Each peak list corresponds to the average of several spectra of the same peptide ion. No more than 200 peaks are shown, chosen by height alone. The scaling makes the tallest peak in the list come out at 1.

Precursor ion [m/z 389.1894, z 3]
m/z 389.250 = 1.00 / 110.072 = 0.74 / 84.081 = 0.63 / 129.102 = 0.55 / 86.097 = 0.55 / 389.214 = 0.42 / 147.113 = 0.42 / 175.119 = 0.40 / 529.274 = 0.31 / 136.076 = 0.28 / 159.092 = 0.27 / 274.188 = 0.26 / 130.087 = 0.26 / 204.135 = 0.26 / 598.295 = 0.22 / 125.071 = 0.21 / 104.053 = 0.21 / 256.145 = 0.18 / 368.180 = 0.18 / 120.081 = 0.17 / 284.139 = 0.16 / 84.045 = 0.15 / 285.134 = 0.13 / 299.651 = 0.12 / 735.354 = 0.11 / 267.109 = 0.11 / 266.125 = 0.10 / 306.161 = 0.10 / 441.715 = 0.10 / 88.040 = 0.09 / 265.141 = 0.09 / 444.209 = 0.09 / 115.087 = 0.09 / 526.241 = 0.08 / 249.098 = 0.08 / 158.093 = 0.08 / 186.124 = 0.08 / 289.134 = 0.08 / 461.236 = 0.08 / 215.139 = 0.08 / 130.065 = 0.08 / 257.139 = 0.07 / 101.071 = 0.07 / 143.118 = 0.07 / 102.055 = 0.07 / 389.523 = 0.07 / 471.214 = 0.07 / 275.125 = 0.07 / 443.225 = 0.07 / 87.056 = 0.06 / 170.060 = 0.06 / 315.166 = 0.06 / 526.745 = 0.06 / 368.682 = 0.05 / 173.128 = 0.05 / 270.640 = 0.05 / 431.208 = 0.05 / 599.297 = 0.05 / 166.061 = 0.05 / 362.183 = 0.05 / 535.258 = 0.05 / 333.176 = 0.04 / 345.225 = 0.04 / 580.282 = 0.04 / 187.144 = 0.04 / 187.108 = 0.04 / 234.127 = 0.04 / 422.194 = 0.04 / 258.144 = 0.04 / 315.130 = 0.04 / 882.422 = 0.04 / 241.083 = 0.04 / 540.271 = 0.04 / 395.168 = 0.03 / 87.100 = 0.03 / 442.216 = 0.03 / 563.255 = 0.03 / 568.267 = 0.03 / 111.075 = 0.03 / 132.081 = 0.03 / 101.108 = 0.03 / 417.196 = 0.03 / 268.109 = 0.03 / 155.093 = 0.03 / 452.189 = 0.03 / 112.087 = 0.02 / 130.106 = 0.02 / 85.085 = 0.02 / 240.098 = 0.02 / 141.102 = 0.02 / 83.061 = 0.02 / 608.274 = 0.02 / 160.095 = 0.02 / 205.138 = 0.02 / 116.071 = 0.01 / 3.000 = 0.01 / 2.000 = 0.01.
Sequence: PWFHHQEGK (99%)
Modifications: none
Molecular formula: C55H72N16O13
Calculated monoisotopic mass: 1164.5465 Da
Protein: Glycerophosphodiester phosphodiesterase, periplasmic (glpQ, P09394)
Residues: 175-183
Stretches of unproven order: P1-W2
Interpreted peaks:
84.045 → E-18 immonium
84.081 → K-17 immonium
85.085 → K-17 immonium 13C
101.071 → Q immonium
101.108 → K immonium
102.055 → E immonium
110.072 → H immonium
111.075 → H immonium 13C
120.081 → F immonium
129.102 → y1-18
130.087 → y1-17
130.106 → y1-18 13C
147.113 → y1
159.092 → W immonium
160.095 → W immonium 13C
186.124 → y2-18
187.108 → y2-17
204.135 → y2
205.138 → y2 13C
256.145 → a2
257.139 → internal FH-28
266.125 → internal HQ
275.125 → internal HH
284.139 → b2
285.134 → internal FH
299.651 → y5^2+
315.130 → internal QEG
315.166 → y3-18
333.176 → y3
368.180 → y6^2+
368.682 → y6^2+ 13C
395.168 → internal HQE
417.196 → b6^2+
422.194 → internal FHH
431.208 → b3
441.715 → y7^2+
442.216 → y7^2+ 13C
443.225 → y4-18
444.209 → y4-17
452.189 → internal HQEG
461.236 → y4
471.214 → internal WFH
526.241 → y8-17^2+
526.745 → y8-17^2+ 13C
540.271 → a4
568.267 → b4
580.282 → y5-18
598.295 → y5
599.297 → y5 13C
608.274 → internal WFHH
735.354 → y6
882.422 → y7

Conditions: The biological source of the sample is Escherichia coli. Fragmentation: HCD.